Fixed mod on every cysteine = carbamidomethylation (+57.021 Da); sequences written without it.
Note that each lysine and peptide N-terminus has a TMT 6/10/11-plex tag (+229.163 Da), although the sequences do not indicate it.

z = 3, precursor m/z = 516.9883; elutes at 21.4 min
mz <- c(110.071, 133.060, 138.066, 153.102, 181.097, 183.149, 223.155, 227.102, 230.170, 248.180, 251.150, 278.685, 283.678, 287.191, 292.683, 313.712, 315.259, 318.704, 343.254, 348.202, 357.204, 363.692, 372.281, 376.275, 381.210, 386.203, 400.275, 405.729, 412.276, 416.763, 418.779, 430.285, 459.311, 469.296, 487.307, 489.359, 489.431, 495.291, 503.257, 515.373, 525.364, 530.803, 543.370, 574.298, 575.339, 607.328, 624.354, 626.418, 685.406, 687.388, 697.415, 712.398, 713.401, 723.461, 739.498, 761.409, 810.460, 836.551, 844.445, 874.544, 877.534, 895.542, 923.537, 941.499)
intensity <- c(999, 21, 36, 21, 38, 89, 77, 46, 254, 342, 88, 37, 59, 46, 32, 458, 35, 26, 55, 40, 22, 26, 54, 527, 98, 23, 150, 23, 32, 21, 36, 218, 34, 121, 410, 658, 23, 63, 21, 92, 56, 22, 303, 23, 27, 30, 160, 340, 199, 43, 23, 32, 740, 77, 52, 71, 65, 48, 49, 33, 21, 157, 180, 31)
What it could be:
1) GISPEPIHLK | confident
Elemental formula: C66[13C]8H123N15[15N]2O18 | Theoretical neutral mass: 1547.9441 Da | Matched intensity: 71% | Bonds covered: 8 of 9 | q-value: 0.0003 | Observed mass: 1547.943 Da
Identified fragments: 110.071 imm H | 223.155 internal IH-CO | 227.102 internal PE | 230.170 cleaved tag | 251.150 internal IH | 287.191 b1 | 313.712 y3++ | 348.202 internal PIH | 372.281 a2 | 376.275 y1 | 400.275 b2 | 418.779 y5++ | 459.311 a3 | 469.296 b3-H2O | 487.307 b3 | 489.359 y2 | 530.803 b8++ | 574.298 internal PEPIH | 575.339 y8++ | 626.418 y3 | 685.406 a5 | 713.401 b5 | 739.498 y4 | 810.460 b6 | 836.551 y5 | 895.542 a7 | 923.537 b7

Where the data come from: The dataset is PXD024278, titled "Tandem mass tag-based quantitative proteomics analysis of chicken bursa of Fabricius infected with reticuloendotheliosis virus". The origin of the sample is Gallus gallus. The sample: strain: specific-pathogen-free chicken; material: bursa of Fabricius; fraction: 5. Enzymatic digestion was performed using trypsin. Fragmentation by HCD; spectra measured on Q Exactive Plus.